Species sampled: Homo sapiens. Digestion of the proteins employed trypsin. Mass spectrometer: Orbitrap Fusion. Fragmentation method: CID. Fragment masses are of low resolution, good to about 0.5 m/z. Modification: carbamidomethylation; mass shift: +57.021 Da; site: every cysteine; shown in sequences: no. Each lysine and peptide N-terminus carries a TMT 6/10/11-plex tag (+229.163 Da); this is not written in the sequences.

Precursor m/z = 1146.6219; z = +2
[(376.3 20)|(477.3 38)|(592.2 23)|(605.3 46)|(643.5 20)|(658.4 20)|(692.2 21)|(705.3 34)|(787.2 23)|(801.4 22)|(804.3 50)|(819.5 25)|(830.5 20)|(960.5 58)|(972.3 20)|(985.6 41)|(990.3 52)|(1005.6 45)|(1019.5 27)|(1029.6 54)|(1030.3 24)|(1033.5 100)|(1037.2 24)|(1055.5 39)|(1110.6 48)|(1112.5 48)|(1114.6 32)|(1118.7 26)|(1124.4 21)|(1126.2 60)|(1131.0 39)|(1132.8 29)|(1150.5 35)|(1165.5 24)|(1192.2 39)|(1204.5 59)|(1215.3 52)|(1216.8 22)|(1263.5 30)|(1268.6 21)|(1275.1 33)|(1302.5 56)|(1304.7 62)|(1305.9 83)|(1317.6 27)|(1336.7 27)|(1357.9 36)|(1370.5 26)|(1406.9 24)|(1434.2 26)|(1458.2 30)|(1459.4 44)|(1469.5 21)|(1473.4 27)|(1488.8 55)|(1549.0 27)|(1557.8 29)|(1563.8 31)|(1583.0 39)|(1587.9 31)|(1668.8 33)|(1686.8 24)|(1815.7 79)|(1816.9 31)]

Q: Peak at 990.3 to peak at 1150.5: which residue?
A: The interval measures 160.2 and matches cysteine (C) with carbamidomethylation, residue mass 160.0.

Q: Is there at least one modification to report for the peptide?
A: The answer is no.

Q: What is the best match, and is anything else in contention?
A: SCEVVSVCLPLNLDTK
How sure: confident, 99%

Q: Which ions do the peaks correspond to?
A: 376.3 [y1], 477.3 [y2], 592.2 [y3], 705.3 [y4 or b4], 801.4 [y5-H2O], 804.3 [b5], 819.5 [y5], 972.3 [b7-H2O], 990.3 [b7], 1029.6 [y7], 1150.5 [b8], 1263.5 [b9], 1302.5 [y9], 1488.8 [y11], 1587.9 [y12], 1686.8 [y13], 1815.7 [b14 or y14]